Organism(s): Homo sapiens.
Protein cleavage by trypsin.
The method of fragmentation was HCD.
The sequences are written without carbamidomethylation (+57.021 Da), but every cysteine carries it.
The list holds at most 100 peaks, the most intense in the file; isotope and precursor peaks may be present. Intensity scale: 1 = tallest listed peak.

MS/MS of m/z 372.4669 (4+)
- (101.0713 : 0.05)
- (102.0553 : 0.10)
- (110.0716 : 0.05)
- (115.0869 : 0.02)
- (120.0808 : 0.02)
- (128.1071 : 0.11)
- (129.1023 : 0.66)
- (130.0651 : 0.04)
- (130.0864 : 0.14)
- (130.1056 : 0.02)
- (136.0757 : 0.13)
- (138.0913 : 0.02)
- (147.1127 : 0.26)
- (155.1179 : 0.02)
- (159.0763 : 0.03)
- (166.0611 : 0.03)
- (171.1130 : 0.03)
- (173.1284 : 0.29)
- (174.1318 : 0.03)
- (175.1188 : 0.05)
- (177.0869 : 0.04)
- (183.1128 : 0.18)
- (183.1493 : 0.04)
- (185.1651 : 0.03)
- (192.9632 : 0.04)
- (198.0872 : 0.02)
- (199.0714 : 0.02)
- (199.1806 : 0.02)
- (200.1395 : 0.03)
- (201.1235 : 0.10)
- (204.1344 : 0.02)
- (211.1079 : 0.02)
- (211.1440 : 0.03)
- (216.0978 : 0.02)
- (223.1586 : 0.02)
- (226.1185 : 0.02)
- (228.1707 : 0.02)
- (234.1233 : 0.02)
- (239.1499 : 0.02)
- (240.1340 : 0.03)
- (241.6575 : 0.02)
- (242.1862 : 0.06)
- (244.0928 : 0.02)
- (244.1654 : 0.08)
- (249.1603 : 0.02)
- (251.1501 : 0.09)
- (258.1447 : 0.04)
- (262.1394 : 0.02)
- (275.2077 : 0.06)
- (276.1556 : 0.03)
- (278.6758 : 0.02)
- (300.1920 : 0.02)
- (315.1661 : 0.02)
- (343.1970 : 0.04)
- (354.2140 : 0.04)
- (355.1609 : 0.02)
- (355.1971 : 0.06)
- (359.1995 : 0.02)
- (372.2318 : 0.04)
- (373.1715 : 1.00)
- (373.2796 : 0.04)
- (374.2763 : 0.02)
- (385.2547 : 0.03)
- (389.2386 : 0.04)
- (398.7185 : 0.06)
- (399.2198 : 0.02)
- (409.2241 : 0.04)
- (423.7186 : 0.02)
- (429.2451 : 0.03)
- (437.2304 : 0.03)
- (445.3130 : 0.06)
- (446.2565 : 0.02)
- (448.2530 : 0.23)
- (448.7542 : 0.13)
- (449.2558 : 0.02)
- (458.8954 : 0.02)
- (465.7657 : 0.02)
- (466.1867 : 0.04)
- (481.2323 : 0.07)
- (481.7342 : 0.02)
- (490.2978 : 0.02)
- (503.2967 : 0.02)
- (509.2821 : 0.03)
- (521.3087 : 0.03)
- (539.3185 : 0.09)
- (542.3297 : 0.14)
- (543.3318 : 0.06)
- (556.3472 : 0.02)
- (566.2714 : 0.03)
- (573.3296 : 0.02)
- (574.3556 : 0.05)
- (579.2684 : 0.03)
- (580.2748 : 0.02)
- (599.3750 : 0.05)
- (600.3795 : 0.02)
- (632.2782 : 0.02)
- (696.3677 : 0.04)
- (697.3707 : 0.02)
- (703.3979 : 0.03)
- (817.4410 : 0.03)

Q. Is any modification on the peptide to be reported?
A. No, none to report.

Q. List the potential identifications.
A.
  EVLKSLNEEAVKK (0.99)

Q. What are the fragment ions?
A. a1 at 102.0553, y1-H2O at 129.1023, y1-NH3 at 130.0864, y1-H2O isotope at 130.1056, y1 at 147.1127, a2 at 201.1235, b2-H2O at 211.1079, y4 2+ at 223.1586, y2 at 275.2077, y5-H2O 2+ at 278.6758, int. SLN at 315.1661, y6-H2O 2+ at 343.1970, y3 at 374.2763, y7 2+ at 409.2241, y4 at 445.3130, y8 2+ at 465.7657, y9 2+ at 509.2821, b5-H2O at 539.3185, y5-H2O at 556.3472, y10 2+ at 573.3296, y5 at 574.3556, y6 at 703.3979, y7 at 817.4410

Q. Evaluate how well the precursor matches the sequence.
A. Since the calculated m/z is 372.4673, the error works out to -1.2 ppm.